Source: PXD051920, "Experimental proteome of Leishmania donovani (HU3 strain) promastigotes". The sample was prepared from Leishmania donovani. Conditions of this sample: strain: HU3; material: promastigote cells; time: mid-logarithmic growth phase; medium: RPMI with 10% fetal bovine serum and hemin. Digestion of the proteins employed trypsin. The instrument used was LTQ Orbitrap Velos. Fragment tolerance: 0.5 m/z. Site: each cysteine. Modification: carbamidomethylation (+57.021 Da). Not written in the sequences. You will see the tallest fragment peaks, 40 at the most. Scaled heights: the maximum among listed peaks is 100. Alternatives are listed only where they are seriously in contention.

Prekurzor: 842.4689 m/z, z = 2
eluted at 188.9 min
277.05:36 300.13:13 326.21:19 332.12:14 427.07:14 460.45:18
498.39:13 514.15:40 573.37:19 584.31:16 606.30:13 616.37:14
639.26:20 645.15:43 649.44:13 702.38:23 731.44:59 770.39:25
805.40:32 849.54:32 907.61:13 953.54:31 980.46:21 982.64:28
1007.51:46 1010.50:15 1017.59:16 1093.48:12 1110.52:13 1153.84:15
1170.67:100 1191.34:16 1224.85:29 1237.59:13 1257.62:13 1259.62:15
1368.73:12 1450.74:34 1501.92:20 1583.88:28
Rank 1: GIEDVYYLSALLLSK
Match confidence: 0.99
Mods: none
Chemical formula: C79H126N16O24
Intensity explained: 40%
Stretches of unproven order: G1-E3, D4-V5, Y7-L8, S9-A10, S14-K15
Assigned peaks: 300.13 b3 | 460.45 y4 | 514.15 b5 | 573.37 y5 | 649.44 a6 | 731.44 y7 | 953.54 b8 | 1007.51 y9 | 1093.48 b10-H2O | 1170.67 y10 | 1450.74 b13